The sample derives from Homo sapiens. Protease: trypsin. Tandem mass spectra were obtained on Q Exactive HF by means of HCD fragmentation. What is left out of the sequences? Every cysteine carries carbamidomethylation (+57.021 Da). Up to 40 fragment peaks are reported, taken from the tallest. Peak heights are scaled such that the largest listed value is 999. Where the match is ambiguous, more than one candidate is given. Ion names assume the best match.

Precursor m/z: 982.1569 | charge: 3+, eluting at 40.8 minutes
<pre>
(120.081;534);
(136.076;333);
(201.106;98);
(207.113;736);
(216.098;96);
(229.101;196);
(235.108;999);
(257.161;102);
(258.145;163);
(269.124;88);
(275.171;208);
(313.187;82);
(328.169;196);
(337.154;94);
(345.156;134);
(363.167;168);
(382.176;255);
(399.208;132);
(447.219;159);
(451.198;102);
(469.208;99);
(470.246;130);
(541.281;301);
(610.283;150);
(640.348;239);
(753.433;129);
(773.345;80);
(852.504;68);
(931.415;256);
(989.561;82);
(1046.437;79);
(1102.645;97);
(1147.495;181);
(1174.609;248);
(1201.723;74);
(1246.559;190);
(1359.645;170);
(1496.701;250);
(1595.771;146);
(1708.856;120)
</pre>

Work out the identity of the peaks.
y2 +QK	275.171
y4 +GD	447.219
y5 +Y	610.283
y6 +Y	773.345
y8 +GT	931.415
y9 +D	1046.437
y10 +T	1147.495
y11 +V	1246.559
y12 +L	1359.645
y13 +H	1496.701
y14 +V	1595.771
y15 +I	1708.856
y22²⁺	1174.609
b2 +AY	235.108
b3 +F	382.176
b4 +S	469.208
y2-H2O	257.161
y2-NH3	258.145
b4-H2O	451.198
a2	207.113
internal-PM-CO	201.106
internal-SQ	216.098
internal-PM	229.101
internal-VAAA	313.187
internal-PMV	328.169
internal-FSQ-H2O	345.156
internal-FSQ	363.167
internal-PMVA	399.208
internal-PMVAA	470.246
internal-PMVAAA	541.281
F immonium	120.081
Y immonium	136.076

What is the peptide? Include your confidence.
AYFSQPMVAAAVIVHLVTDGTYYGDQK (firm)

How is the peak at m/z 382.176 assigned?
Ion: b3. m/z: 382.176. Corresponds to the first 3 residues (AYF), charge 1+.